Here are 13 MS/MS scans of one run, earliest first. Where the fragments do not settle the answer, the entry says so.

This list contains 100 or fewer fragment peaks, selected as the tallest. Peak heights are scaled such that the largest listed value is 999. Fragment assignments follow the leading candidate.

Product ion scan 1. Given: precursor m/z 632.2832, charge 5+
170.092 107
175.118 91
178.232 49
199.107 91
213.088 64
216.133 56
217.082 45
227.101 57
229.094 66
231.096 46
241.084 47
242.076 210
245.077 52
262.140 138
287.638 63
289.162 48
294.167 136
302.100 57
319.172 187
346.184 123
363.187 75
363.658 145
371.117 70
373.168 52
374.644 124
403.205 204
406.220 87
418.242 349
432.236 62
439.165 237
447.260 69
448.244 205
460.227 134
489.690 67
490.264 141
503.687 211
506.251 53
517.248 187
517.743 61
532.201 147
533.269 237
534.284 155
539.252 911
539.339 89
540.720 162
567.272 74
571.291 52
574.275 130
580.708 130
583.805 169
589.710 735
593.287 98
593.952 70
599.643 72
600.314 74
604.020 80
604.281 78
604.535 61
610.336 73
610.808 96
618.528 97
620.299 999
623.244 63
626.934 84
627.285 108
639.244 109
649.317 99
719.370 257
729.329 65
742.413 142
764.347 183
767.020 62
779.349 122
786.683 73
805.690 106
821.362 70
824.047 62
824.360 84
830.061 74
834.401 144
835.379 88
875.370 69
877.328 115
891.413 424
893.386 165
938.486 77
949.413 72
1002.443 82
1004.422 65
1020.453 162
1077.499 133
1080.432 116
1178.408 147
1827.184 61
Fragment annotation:
m/z 175.118: y1 +R
m/z 289.162: y3 +GG
m/z 346.184: y4 +G
m/z 403.205: y5 +G
m/z 460.227: y6 +G
m/z 517.248: y7 +G
m/z 574.275: y8 +G
m/z 287.638: y8^2
m/z 373.168: y11^2 +GGG
m/z 506.251: b9^2
m/z 767.020: b23^3
m/z 448.244: b4-H3PO4
m/z 363.658: b6-H2O^2
Candidate: RAHT(ph)PTPGIYM(ox)GRPTHSGGGGGGGGGGGGGGGGGGR (more likely than not, 65%); alternatively RAHTPT(ph)PGIYM(ox)GRPTHSGGGGGGGGGGGGGGGGGGR (less likely, 20%); alternatively something else (less likely, 15%)

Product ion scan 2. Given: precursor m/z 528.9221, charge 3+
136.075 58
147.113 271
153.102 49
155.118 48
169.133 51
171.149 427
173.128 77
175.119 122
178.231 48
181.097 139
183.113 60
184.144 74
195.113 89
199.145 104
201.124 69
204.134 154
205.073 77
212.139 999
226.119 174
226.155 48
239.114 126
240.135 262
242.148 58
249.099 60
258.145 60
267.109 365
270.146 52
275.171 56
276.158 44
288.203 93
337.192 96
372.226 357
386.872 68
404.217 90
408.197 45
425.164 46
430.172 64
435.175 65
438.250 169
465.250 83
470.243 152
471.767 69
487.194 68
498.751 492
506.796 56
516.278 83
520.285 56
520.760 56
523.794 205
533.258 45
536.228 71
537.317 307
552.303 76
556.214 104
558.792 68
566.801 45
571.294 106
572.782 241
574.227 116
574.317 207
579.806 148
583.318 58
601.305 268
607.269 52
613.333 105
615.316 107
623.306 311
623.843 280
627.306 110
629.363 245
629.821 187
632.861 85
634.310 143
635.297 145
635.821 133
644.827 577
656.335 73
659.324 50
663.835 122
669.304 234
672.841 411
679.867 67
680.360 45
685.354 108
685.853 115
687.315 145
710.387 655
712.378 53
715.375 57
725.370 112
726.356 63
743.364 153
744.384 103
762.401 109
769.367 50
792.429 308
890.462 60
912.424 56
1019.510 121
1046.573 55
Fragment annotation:
m/z 147.113: y1 +K
m/z 276.158: y2 +E
m/z 404.217: y4 +GA
m/z 533.258: y5 +E
m/z 634.310: y6 +T
m/z 762.401: y7 +K
m/z 890.462: y8 +Q
m/z 1019.510: y9 +E
m/z 566.801: y10^2 +I
m/z 743.364: y13^2 +VSS(ph)
m/z 199.145: b2 +VV
m/z 258.145: y2-H2O
m/z 744.384: y7-H2O
m/z 601.305: y11-H3PO4^2
m/z 644.827: y12-H3PO4^2
m/z 435.175: b4-H2O
m/z 171.149: a2
Candidate: VVSS(ph)IEQKTEGAEK (more likely than not, 70%); alternatively VVS(ph)SIEQKTEGAEK (less likely, 30%)

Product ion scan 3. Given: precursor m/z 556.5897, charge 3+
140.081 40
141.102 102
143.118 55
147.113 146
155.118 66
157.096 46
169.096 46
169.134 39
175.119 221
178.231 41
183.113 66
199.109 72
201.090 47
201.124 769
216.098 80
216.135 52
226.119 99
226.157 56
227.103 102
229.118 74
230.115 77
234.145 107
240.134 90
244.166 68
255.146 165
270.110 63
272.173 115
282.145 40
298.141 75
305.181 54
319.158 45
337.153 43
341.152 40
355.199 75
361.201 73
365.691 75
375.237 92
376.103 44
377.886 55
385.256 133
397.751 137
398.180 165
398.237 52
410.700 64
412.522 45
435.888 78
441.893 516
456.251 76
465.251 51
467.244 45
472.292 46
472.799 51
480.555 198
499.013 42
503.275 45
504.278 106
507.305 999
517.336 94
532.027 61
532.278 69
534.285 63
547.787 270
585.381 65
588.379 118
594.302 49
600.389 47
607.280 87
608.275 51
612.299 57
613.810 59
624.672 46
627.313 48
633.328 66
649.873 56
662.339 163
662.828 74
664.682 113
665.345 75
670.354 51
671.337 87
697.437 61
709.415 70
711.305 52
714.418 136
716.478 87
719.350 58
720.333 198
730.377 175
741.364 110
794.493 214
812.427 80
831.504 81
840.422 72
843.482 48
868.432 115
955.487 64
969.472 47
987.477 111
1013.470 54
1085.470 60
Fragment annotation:
m/z 175.119: y1 +R
m/z 375.237: y3 +SI
m/z 504.278: y4 +E
m/z 633.328: y5 +E
m/z 730.377: y6 +P
m/z 365.691: y6^2
m/z 1085.470: y9 +TSS(ph)
m/z 607.280: y10^2 +K
m/z 720.333: y12^2 +PE
m/z 480.555: y12^3
m/z 229.118: b2 +DI
m/z 987.477: y9-H3PO4
m/z 671.337: y12-H3PO4^2
m/z 711.305: y12-H2O^2
m/z 840.422: b8-H3PO4
m/z 201.124: a2
m/z 355.199: int. PEK
m/z 456.251: int. PEKT
Candidate: DIPEKTSS(ph)PEESIR (more likely than not, 65%); alternatively DIPEKTS(ph)SPEESIR (less likely, 20%); alternatively DIPEKT(ph)SSPEESIR (less likely, 10%)

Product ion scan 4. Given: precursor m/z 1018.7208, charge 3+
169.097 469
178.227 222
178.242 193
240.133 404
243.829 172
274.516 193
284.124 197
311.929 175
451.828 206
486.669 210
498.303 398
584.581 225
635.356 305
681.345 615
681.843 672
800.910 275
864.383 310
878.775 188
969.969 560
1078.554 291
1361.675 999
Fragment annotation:
m/z 498.303: y4
m/z 635.356: y5 +H
m/z 1078.554: y9
m/z 1361.675: y12 +PAD
m/z 681.345: y12^2
m/z 800.910: y15^2 +PAA
m/z 240.133: int. PAA
m/z 284.124: int. PAD
m/z 681.843: y12^2 isotope
Candidate: T(ph)QSDDS(ph)GDDDEEPAAPADNSELHHTLK (less likely, 25%); alternatively T(ph)QS(ph)DDSGDDDEEPAAPADNSELHHTLK (less likely, 25%); alternatively TQS(ph)DDS(ph)GDDDEEPAAPADNSELHHTLK (less likely, 10%); alternatively something else (about even, 40%)

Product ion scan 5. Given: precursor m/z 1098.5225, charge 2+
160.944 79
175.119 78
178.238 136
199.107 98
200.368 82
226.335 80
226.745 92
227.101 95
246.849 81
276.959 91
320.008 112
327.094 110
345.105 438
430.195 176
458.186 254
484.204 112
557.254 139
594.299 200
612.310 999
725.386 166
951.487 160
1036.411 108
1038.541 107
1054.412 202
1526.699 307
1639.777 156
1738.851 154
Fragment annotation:
m/z 612.310: y6
m/z 725.386: y7 +L
m/z 1038.541: y10 +NQA
m/z 1526.699: y14
m/z 1639.777: y15 +I
m/z 1738.851: y16 +V
m/z 345.105: b4
m/z 458.186: b5 +I
m/z 557.254: b6 +V
m/z 594.299: y6-H2O
m/z 327.094: b4-H2O
m/z 430.195: a5
Candidate: DDGGIVIC(cam)EAQNQALPSGHSK (highly likely, 90%)
Bond coverage: 7 of 20

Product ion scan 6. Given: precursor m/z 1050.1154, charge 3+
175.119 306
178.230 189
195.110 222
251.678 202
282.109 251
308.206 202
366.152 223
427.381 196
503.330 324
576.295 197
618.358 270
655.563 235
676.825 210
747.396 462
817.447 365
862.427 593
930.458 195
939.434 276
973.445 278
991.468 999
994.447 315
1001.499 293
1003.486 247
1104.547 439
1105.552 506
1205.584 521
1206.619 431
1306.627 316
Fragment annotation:
m/z 175.119: y1 +R
m/z 503.330: y4 +TKV
m/z 618.358: y5 +D
m/z 747.396: y6 +E
m/z 862.427: y7 +D
m/z 991.468: y8 +E
m/z 1104.547: y9 +I
m/z 1205.584: y10 +T
m/z 1306.627: y11 +T
m/z 576.295: b6
m/z 817.447: b8 +QL
m/z 973.445: y8-H2O
m/z 930.458: b9-H2O
m/z 1105.552: y9 isotope
Candidate: KSSSSVQLMES(ph)SES(ph)TNTTIEDEDTKVR (less likely, 20%); alternatively KSSSSVQLMES(ph)S(ph)ESTNTTIEDEDTKVR (less likely, 20%); alternatively KSSSSVQLMESS(ph)ES(ph)TNTTIEDEDTKVR (less likely, 15%); alternatively KSSSSVQLMESSES(ph)T(ph)NTTIEDEDTKVR (less likely, 10%); alternatively something else (less likely, 35%)

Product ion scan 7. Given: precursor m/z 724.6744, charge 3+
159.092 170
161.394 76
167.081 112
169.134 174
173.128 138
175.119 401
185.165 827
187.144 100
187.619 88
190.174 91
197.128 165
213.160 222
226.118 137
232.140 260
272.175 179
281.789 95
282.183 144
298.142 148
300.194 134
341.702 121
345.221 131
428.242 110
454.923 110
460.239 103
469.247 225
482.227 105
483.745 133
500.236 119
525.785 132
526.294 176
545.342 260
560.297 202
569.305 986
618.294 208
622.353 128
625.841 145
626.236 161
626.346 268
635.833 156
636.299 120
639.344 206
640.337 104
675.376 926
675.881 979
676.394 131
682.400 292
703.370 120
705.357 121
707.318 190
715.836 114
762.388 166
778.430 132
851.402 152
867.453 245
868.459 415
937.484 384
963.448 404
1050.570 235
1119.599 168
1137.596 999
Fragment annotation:
m/z 175.119: y1 +R
m/z 300.194: b3 +ISV
m/z 937.484: b9
m/z 469.247: b9^2
m/z 1050.570: b10 +L
m/z 525.785: b10^2
m/z 282.183: b3-H2O
m/z 460.239: b9-H2O^2
m/z 1119.599: b11-H3PO4
m/z 560.297: b11-H3PO4^2
m/z 173.128: a2
Candidate: ISVSAAS(ph)KLLS(ph)NMMLQYR (less likely, 20%); alternatively ISVS(ph)AASKLLS(ph)NMMLQYR (less likely, 10%); alternatively IS(ph)VSAASKLLS(ph)NMMLQYR (less likely, 5%); alternatively something else (more likely than not, 65%)

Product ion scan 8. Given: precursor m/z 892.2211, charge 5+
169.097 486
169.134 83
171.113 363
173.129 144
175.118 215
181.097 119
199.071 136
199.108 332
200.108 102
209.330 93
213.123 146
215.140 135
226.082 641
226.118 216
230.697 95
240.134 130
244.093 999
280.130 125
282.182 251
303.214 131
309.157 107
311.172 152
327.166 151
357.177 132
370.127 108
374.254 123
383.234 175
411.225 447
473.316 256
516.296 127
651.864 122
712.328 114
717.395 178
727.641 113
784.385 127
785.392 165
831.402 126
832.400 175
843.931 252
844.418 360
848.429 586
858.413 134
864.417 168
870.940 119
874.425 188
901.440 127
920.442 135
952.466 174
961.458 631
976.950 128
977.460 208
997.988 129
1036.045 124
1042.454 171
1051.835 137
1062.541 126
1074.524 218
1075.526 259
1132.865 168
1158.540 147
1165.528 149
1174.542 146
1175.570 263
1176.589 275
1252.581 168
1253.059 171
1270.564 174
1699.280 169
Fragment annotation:
m/z 175.118: y1 +R
m/z 374.254: y3 +KA
m/z 473.316: y4 +V
m/z 717.395: y6 +ED
m/z 832.400: y7 +D
m/z 961.458: y8 +E
m/z 1074.524: y9 +I
m/z 1175.570: y10 +T
m/z 244.093: b2 +EN
m/z 357.177: b3 +I
m/z 1270.564: b11
m/z 1253.059: y23-NH3^2
m/z 226.082: b2-H2O
m/z 1252.581: b11-H2O
m/z 282.182: int. PAL
m/z 309.157: int. PQT-H2O
m/z 327.166: int. PQT
m/z 411.225: int. PALE
m/z 1075.526: y9 isotope
Candidate: ENIPT(ph)PALEPQTTVIHNPDGNKESTESSNTTIEDEDVKAR (less likely, 30%); alternatively ENIPTPALEPQTTVIHNPDGNKES(ph)TESSNTTIEDEDVKAR (less likely, 15%); alternatively ENIPTPALEPQTTVIHNPDGNKESTES(ph)SNTTIEDEDVKAR (less likely, 15%); alternatively ENIPTPALEPQTTVIHNPDGNKESTESS(ph)NTTIEDEDVKAR (less likely, 10%); alternatively something else (less likely, 30%)

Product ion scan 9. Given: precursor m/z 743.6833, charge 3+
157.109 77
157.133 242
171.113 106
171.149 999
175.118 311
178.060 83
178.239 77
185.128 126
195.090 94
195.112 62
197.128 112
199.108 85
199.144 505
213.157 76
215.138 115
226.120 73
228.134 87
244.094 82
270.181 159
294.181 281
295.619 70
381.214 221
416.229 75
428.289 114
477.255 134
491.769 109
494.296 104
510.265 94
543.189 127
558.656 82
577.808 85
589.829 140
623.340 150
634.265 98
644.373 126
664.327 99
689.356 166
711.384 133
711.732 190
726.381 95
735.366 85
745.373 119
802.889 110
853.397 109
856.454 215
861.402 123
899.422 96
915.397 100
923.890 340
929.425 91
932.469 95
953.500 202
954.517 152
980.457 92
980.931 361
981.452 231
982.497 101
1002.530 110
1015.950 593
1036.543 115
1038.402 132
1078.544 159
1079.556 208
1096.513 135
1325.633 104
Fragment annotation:
m/z 294.181: y2 +FK
m/z 381.214: y3 +S
m/z 494.296: y4 +L
m/z 623.340: y5 +E
m/z 853.397: y7 +DD
m/z 1096.513: y9 +DK
m/z 923.890: y14^2
m/z 1015.950: y16^2 +AI
m/z 199.144: b2 +VV
m/z 270.181: b3 +A
m/z 171.149: a2
Candidate: VVAIYDY(ph)TKDKDDELSFK (about even, 50%); alternatively VVAIY(ph)DYTKDKDDELSFK (about even, 40%); alternatively VVAIYDYT(ph)KDKDDELSFK (less likely, 5%)

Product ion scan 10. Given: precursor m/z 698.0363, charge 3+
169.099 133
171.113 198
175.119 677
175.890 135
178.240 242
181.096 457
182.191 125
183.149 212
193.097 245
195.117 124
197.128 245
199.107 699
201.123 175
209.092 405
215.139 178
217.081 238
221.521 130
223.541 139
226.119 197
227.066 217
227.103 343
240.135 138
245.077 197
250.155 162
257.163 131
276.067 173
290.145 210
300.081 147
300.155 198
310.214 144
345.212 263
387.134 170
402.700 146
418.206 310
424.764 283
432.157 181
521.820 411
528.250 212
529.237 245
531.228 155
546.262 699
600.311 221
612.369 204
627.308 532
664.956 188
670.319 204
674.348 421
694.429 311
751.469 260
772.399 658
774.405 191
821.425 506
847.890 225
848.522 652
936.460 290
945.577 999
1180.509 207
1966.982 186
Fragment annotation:
m/z 345.212: y3 +PTK
m/z 751.469: y7
m/z 848.522: y8 +P
m/z 424.764: y8^2
m/z 945.577: y9 +P
m/z 521.820: y10^2 +P
m/z 772.399: b7
m/z 310.214: int. PVL
m/z 432.157: int. NDMA
Candidate: LKNDMAVPT(ph)PPPPPVLPTK (highly likely, 90%)
Bond coverage: 6 of 18

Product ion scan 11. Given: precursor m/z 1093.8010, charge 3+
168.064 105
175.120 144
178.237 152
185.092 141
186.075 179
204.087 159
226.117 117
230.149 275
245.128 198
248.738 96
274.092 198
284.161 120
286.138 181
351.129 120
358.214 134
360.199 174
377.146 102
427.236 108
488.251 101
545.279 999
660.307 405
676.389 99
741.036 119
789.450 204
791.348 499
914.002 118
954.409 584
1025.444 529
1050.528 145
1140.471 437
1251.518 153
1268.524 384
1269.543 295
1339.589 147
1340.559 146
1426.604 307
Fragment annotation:
m/z 175.120: y1 +R
m/z 360.199: y3 +GQ
m/z 545.279: y5 +GQ
m/z 660.307: y6 +D
m/z 791.348: y7 +M
m/z 954.409: y8 +Y
m/z 1025.444: y9 +A
m/z 1140.471: y10 +D
m/z 1268.524: y11 +Q
m/z 1426.604: y13 +SA
m/z 789.450: b7
m/z 1251.518: y11-NH3
m/z 185.092: b2-H2O
m/z 286.138: b3-H2O
m/z 230.149: int. TK
m/z 245.128: int. PF
m/z 358.214: int. PFI
Candidate: TTTKPFIS(ph)ITAQS(ph)STESAQDAYMDGQGQR (less likely, 15%); alternatively TTTKPFIS(ph)ITAQSS(ph)TESAQDAYMDGQGQR (less likely, 15%); alternatively TTTKPFISIT(ph)AQS(ph)STESAQDAYMDGQGQR (less likely, 10%); alternatively TTTKPFISITAQS(ph)S(ph)TESAQDAYMDGQGQR (less likely, 10%); alternatively something else (about even, 50%)

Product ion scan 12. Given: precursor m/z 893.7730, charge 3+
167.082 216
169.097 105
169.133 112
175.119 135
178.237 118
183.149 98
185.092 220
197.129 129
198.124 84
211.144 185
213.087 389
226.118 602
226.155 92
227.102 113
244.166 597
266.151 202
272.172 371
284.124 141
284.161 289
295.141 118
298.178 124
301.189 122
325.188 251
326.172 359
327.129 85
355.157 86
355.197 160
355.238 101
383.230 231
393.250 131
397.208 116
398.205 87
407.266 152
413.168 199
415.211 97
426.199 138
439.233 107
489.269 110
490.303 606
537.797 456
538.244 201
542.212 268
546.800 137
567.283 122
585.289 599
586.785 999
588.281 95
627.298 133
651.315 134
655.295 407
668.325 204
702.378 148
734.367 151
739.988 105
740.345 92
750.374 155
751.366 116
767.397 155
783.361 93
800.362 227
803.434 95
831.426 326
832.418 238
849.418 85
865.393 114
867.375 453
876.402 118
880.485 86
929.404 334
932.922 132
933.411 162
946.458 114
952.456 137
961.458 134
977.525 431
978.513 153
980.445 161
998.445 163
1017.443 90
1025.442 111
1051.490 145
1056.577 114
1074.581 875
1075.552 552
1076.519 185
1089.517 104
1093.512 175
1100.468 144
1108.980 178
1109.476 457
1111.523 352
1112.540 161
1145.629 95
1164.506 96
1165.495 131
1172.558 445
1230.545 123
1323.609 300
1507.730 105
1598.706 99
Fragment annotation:
m/z 244.166: y2 +PK
m/z 585.289: y5 +PDE
m/z 1172.558: y10
m/z 586.785: y10^2
m/z 998.445: b10
m/z 1111.523: b11 +L
m/z 1323.609: b13 +PD
m/z 1507.730: b15 +IA
m/z 226.155: y2-H2O
m/z 355.197: y3-H2O
m/z 567.283: y5-H2O
m/z 668.325: y6-H3PO4
m/z 767.397: y7-H3PO4
m/z 880.485: y8-H3PO4
m/z 977.525: y9-H3PO4
m/z 489.269: y9-H3PO4^2
m/z 1074.581: y10-H3PO4
m/z 537.797: y10-H3PO4^2
m/z 1145.629: y11-H3PO4
m/z 832.418: y15-H2O^2
m/z 961.458: y17-H2O^2
m/z 439.233: b5-H2O
m/z 1093.512: b11-H2O
m/z 266.151: int. APP
m/z 284.124: int. PGE
m/z 326.172: int. LPD
m/z 397.208: int. PDIA
m/z 407.266: int. PPLV
m/z 413.168: int. PGEE
m/z 542.212: int. PGEEE
m/z 588.281: int. PPLVT(ph)
m/z 655.295: int. PGEEEL
Candidate: GTGLQPGEEELPDIAPPLVT(ph)PDEPK (highly likely, 90%)
Bond coverage: 6 of 24

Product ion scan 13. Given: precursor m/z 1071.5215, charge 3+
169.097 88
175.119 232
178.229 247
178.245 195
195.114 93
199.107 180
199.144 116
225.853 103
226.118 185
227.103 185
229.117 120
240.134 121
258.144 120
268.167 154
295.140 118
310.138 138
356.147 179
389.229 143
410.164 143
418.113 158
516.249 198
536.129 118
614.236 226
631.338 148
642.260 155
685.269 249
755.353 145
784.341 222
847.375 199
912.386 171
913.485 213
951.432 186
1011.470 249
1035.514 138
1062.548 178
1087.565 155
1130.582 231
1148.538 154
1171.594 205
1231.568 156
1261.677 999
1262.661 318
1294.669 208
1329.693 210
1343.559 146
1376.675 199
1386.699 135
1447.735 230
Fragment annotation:
m/z 175.119: y1 +R
m/z 1261.677: y10
m/z 631.338: y10^2
m/z 1447.735: y12 +AD
m/z 418.113: b3 +(ac)-AHS(ph)
m/z 614.236: b5 +PV
m/z 685.269: b6 +A
m/z 784.341: b7 +V
m/z 912.386: b8 +Q
m/z 1011.470: b9 +V
m/z 516.249: b5-H3PO4
m/z 913.485: b9-H3PO4
m/z 268.167: int. PVA
m/z 356.147: int. PEE
Candidate: (ac)-AHS(ph)PVAVQVPGMQNNIADPEELFTKLER (highly likely, 90%)
Bond coverage: 9 of 27

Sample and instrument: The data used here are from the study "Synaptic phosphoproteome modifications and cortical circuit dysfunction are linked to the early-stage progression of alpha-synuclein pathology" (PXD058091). Sample origin: Mus musculus. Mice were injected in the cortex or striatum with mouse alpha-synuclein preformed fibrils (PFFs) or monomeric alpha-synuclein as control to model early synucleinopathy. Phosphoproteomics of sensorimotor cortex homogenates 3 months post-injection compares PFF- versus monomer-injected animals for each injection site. Cortex homogenized in ammonium bicarbonate with inhibitors, acetone precipitated, reduced/alkylated (iodoethanol), barocycler trypsin digestion, C18 desalting, PolyMAC phosphopeptide enrichment; nanoLC C18 160-min gradient, Orbitrap Fusion Lumos DDA HCD. Experimental condition: strain: C57; material: sensorimotor cortex homogenate; treatment: alpha-synuclein preformed fibrils; time: 3 months post-injection; extract: phosphopeptide enrichment (PolyMAC). The proteins underwent trypsin digestion. These are HCD spectra acquired on Orbitrap Fusion Lumos.